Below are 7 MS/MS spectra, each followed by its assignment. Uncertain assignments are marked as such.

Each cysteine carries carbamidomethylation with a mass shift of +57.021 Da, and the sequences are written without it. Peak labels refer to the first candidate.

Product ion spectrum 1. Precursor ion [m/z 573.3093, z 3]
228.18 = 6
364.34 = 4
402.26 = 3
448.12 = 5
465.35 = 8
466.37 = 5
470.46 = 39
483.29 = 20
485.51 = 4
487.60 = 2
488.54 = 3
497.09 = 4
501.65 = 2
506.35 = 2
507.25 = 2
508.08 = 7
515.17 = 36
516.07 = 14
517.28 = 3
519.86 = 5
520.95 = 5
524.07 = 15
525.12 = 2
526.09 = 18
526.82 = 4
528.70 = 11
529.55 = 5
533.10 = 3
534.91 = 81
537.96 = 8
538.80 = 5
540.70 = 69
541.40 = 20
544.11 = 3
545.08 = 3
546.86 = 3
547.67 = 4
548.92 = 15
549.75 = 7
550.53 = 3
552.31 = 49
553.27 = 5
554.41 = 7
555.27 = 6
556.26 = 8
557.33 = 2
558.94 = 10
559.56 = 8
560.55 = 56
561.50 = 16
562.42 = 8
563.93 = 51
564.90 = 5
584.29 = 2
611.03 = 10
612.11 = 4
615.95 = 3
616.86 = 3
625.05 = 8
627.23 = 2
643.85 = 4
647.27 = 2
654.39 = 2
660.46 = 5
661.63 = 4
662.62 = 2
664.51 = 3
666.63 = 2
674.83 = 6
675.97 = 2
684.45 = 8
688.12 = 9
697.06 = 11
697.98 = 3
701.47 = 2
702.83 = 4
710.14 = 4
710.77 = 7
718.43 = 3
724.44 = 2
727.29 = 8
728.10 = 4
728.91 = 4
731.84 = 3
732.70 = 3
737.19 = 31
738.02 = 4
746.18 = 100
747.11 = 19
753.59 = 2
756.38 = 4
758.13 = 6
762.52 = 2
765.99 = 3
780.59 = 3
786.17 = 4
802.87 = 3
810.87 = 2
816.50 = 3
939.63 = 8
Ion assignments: [(939.63, "y8"), (746.18, "y13^2+"), (228.18, "b2"), (560.55, "b10^2+"), (625.05, "b11^2+"), (611.03, "y11-H3PO4^2+"), (697.06, "y13-H3PO4^2+"), (483.29, "b5-H3PO4"), (470.46, "y4 or y8^2+"), (540.70, "prec-H3PO4^3+")]
Best hit: VKATT[+79.9663]PTPDKEPLLK, probability 0.60 / VKATTPT[+79.9663]PDKEPLLK, probability 0.20 / VKAT[+79.9663]TPTPDKEPLLK, probability 0.10
Precursor neutral mass: 1716.906 Da

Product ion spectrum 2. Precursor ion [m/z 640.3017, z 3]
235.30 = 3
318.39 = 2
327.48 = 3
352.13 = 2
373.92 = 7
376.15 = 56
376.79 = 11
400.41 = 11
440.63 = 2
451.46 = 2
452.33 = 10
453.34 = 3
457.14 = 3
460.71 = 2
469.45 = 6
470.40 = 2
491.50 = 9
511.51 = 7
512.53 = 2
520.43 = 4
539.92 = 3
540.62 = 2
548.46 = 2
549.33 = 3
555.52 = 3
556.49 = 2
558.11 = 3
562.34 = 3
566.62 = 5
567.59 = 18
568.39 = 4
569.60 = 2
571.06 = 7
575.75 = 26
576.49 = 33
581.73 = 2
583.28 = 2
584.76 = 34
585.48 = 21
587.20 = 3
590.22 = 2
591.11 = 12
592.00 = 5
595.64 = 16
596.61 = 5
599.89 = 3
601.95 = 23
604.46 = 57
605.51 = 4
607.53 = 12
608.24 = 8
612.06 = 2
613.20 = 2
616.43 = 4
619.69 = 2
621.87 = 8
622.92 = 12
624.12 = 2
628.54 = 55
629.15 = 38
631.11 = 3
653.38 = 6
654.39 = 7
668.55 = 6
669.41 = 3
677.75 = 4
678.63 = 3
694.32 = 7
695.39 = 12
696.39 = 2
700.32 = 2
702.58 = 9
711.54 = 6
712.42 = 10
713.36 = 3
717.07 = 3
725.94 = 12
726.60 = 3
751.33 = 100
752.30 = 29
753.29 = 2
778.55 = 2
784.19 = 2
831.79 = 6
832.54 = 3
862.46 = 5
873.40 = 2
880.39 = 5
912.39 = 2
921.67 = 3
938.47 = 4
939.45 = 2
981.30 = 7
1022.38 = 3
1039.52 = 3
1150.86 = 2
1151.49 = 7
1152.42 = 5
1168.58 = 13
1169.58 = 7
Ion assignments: [(400.41, "y3"), (751.33, "y6"), (376.15, "y6^2+"), (880.39, "y7"), (491.50, "y8^2+"), (604.46, "y10^2+"), (725.94, "y12^2+"), (712.42, "b6"), (938.47, "b8"), (1039.52, "b9"), (520.43, "b9^2+"), (1168.58, "b10"), (584.76, "b10^2+"), (653.38, "y6-H3PO4"), (452.33, "b4-NH3"), (695.39, "b6-NH3"), (575.75, "b10-H2O^2+"), (711.54, "b13-H3PO4^2+"), (453.34, "b4-NH3 13C"), (696.39, "b6-NH3 13C"), (713.36, "b6 13C"), (752.30, "y6 13C"), (939.45, "b8 13C"), (1169.58, "b10 13C")]
Best hit: QKLVNEPETEPSS[+79.9663]PQR, probability 0.90 / QKLVNEPETEPS[+79.9663]SPQR, probability 0.05
Monoisotopic mass: 1917.8833 Da
Precursor neutral mass: 1917.883 Da

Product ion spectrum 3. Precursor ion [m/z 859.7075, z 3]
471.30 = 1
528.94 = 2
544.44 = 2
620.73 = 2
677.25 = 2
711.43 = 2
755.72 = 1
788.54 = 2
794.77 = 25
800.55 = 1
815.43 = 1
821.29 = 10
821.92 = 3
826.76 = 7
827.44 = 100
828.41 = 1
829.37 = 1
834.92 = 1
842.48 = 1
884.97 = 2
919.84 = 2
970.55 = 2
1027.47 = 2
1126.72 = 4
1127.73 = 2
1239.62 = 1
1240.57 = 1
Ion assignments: [(544.44, "y5"), (1126.72, "b10"), (1240.57, "y11-H3PO4"), (827.44, "prec-H3PO4^3+"), (1127.73, "b10 13C")]
Best hit: ILTRDEELGVIS[+79.9663]DDDDS[+79.9663]PSGKR, probability 0.80 / ILTRDEELGVIS[+79.9663]DDDDSPS[+79.9663]GKR, probability 0.05
Precursor neutral mass: 2576.101 Da

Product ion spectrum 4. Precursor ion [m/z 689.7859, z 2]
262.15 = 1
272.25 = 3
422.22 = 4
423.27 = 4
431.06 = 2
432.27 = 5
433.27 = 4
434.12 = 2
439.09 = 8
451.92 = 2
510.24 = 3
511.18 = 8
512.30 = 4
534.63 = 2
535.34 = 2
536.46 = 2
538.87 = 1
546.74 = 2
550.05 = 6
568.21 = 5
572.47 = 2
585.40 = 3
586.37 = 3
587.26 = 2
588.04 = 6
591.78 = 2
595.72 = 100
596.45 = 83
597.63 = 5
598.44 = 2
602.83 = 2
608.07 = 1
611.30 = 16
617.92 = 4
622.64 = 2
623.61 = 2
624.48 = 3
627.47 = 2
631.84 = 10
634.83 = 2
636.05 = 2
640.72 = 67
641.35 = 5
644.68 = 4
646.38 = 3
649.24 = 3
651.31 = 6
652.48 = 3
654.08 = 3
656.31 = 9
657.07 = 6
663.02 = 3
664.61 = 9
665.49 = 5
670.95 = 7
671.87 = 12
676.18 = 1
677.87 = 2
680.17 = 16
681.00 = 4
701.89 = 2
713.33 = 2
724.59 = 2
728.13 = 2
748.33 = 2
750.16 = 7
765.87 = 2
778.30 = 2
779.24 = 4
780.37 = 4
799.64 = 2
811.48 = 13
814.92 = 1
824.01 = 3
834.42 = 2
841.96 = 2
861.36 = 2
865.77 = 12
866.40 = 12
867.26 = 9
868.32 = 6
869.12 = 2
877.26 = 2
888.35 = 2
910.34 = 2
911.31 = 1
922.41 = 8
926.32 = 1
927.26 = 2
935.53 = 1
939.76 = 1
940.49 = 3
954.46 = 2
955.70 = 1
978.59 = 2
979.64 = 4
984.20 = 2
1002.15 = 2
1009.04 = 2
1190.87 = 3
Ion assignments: [(272.25, "y2"), (439.09, "y3"), (510.24, "y4"), (611.30, "y5"), (811.48, "y7"), (568.21, "b5"), (940.49, "b9"), (422.22, "y3-NH3"), (713.33, "y7-H3PO4"), (922.41, "b9-H2O"), (640.72, "prec-H3PO4^2+")]
Best hit: [+42.0106]-S[+79.9663]ASTVSITAS[+79.9663]PR, probability 0.70 / [+42.0106]-SAS[+79.9663]TVSITAS[+79.9663]PR, probability 0.25
Precursor neutral mass: 1377.557 Da

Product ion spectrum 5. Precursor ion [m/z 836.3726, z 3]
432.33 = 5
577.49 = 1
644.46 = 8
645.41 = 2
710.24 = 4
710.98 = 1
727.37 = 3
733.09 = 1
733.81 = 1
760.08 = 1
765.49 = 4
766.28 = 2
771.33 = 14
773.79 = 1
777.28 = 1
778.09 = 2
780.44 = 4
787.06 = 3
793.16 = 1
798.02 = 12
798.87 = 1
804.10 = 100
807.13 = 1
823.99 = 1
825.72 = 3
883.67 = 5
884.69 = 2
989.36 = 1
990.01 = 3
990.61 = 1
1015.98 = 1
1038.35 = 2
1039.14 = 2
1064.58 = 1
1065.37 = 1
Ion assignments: [(432.33, "y4"), (644.46, "y6"), (710.24, "y19^3+"), (778.09, "b14^2+"), (727.37, "y7-H3PO4"), (883.67, "b16-H3PO4^2+"), (804.10, "prec-H3PO4^3+"), (645.41, "y6 13C")]
Best hit: VLS[+79.9663]PDRVDAFAMGDKT[+79.9663]PDASVR, probability 0.90
Monoisotopic mass: 2506.0965 Da
Precursor neutral mass: 2506.096 Da

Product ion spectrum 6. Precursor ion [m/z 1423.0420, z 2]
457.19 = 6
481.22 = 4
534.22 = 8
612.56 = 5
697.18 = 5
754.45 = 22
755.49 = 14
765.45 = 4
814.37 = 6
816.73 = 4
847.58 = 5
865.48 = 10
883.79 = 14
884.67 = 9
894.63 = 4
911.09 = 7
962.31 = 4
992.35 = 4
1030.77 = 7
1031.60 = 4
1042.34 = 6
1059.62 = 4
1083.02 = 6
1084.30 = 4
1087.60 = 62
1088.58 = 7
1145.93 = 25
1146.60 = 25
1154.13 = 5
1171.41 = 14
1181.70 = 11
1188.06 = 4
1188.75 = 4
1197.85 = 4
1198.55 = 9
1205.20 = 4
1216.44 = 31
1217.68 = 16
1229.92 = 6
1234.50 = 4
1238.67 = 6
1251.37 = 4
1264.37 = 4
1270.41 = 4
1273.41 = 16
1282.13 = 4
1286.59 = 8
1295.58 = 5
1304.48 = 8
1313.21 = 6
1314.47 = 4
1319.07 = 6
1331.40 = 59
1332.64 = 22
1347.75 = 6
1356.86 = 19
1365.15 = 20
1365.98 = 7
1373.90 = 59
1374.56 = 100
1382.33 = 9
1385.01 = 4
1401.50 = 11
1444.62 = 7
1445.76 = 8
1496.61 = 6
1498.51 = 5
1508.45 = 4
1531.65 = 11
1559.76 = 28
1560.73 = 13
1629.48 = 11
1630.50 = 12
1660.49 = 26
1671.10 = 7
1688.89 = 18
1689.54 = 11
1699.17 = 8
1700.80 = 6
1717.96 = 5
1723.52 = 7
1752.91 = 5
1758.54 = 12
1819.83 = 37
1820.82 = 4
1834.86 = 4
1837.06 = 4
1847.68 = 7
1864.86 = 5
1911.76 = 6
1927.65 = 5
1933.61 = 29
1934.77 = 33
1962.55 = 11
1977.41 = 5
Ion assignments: [(534.22, "y4"), (754.45, "y6"), (1087.60, "y9"), (1216.44, "y10"), (1331.40, "y11"), (1444.62, "y12"), (1559.76, "y13"), (1688.89, "y14"), (1819.83, "y15"), (1933.61, "y16"), (1145.93, "y19^2+"), (1181.70, "y20^2+"), (1238.67, "y21^2+"), (765.45, "b7"), (1286.59, "b11"), (1401.50, "b12"), (1758.54, "b15"), (865.48, "y7-H2O"), (1198.55, "y10-H2O"), (1273.41, "y22-H3PO4^2+"), (457.19, "b5-H3PO4"), (814.37, "b8-H3PO4"), (894.63, "b8-H2O"), (1059.62, "b10-H3PO4"), (1188.75, "b11-H3PO4"), (1496.61, "b13-H2O"), (1531.65, "b14-H3PO4"), (1717.96, "b16-H3PO4"), (1864.86, "b17-H3PO4"), (1373.90, "prec-H3PO4^2+"), (1088.58, "y9 13C"), (1445.76, "y12 13C"), (1560.73, "y13 13C"), (1820.82, "y15 13C"), (1934.77, "y16 13C")]
Best hit: SDS[+79.9663]NAPLFNMEDIDEGFEGYDDER, probability 0.55 / S[+79.9663]DSNAPLFNMEDIDEGFEGYDDER, probability 0.45
Precursor neutral mass: 2844.069 Da

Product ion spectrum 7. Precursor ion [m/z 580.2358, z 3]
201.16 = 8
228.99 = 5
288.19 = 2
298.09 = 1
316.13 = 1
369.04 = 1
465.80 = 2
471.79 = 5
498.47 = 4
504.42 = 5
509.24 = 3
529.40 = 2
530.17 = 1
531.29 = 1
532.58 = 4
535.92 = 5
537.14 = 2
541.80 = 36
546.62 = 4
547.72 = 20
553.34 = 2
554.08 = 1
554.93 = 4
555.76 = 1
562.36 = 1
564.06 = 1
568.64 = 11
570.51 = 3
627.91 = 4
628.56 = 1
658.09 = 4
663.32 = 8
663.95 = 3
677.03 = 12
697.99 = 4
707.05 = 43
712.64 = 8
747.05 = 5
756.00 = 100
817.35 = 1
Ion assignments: [(677.03, "y10^2+"), (712.64, "y11^2+"), (756.00, "y12^2+"), (504.42, "y12^3+"), (541.80, "y13^3+"), (228.99, "b2"), (627.91, "y10-H3PO4^2+"), (663.32, "y11-H3PO4^2+"), (707.05, "y12-H3PO4^2+"), (201.16, "a2"), (547.72, "prec-H3PO4^3+")]
Best hit: DLSAS[+79.9663]QDS[+79.9663]TKEELR, probability 0.70 / DLSAS[+79.9663]QDST[+79.9663]KEELR, probability 0.30
Precursor neutral mass: 1737.686 Da

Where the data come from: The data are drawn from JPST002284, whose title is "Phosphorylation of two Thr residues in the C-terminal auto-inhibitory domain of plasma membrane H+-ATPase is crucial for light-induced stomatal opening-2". Taxonomy: Arabidopsis thaliana. Digestion enzyme: trypsin. Instrument = LTQ Orbitrap. Low-resolution MS/MS; allow 0.5 m/z on fragment masses.